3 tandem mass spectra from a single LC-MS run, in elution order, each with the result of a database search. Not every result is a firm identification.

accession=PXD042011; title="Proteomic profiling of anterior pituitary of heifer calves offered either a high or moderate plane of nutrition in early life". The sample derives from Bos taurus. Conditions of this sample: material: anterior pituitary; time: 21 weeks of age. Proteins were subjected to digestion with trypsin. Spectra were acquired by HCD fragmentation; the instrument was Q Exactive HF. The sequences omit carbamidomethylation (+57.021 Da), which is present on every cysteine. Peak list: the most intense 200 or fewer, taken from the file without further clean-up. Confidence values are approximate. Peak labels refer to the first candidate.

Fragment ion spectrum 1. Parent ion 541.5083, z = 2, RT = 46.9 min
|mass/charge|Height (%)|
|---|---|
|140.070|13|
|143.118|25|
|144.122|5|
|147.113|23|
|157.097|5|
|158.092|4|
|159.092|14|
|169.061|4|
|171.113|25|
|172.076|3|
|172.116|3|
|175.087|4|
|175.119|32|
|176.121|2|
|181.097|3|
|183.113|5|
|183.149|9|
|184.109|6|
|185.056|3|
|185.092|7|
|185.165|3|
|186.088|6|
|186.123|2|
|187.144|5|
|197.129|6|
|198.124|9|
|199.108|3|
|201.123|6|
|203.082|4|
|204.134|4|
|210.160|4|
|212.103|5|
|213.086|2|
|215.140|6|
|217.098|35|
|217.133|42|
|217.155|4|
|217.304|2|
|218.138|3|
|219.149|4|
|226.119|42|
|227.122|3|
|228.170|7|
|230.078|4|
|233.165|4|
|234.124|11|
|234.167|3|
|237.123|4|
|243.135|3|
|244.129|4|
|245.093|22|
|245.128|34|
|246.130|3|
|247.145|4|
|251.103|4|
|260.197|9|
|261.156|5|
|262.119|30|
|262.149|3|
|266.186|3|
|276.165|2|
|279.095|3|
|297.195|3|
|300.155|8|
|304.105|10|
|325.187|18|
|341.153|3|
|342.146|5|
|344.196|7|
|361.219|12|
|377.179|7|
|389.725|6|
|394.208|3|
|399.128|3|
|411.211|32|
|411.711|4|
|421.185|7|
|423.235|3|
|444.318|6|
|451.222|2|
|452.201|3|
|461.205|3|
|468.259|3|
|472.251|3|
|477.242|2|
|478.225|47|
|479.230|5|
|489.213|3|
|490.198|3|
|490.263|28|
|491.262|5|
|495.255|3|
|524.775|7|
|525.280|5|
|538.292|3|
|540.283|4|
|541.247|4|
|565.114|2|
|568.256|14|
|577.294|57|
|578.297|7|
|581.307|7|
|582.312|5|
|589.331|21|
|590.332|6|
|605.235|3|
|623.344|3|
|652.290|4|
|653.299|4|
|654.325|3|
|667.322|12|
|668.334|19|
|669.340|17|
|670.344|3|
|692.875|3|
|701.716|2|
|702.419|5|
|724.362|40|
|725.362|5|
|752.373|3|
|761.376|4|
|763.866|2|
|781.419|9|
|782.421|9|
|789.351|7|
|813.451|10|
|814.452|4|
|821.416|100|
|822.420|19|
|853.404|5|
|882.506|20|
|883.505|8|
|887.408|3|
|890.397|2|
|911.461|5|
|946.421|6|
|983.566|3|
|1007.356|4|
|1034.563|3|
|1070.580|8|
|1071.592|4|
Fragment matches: -
Likeliest peptide: no reliable match
Measured neutral mass: 1081.002 Da
Several fragments fit a peptide of similar m/z: FNPFVTSDR, charge 2, m/z 541.77; its peaks: y1 175.119, b2 262.119, y3 377.179, y4 478.225, y5 577.294, y6 724.362, y7 821.416

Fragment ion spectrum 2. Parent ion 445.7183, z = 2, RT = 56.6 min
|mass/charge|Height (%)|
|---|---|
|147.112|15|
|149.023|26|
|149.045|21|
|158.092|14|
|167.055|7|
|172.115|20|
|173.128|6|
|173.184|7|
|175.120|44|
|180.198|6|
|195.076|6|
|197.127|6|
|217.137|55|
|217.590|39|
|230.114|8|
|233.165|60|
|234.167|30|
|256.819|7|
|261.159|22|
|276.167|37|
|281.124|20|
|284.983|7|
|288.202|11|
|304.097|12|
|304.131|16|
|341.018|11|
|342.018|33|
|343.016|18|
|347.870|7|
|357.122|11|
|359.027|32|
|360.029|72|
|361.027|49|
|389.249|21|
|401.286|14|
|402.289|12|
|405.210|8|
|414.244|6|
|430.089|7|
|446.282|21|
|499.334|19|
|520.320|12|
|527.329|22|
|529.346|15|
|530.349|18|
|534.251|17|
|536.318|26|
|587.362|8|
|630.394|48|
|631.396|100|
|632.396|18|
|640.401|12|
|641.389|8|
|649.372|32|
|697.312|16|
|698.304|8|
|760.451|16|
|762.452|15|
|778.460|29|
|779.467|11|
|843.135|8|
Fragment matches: -
Likeliest peptide: unassigned
Measured neutral mass: 889.422 Da
Several fragments fit a peptide of similar m/z: RISGLIYEETR, charge 3, m/z 446.25; its peaks: y1 175.120, y2 276.167, y3 405.210, b4 414.244, b5 527.329, y4 534.251, y5 697.312

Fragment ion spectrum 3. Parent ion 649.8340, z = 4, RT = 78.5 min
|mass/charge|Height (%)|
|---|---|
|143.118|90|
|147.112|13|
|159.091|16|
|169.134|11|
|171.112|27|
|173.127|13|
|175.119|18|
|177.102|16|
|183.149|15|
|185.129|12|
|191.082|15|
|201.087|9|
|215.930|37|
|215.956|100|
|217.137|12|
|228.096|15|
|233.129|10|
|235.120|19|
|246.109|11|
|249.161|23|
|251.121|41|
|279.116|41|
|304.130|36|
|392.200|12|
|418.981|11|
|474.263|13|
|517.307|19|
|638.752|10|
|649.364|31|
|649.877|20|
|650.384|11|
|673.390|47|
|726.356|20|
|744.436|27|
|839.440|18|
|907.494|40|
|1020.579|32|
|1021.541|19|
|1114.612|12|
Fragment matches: -
Likeliest peptide: none found
Measured neutral mass: 2595.307 Da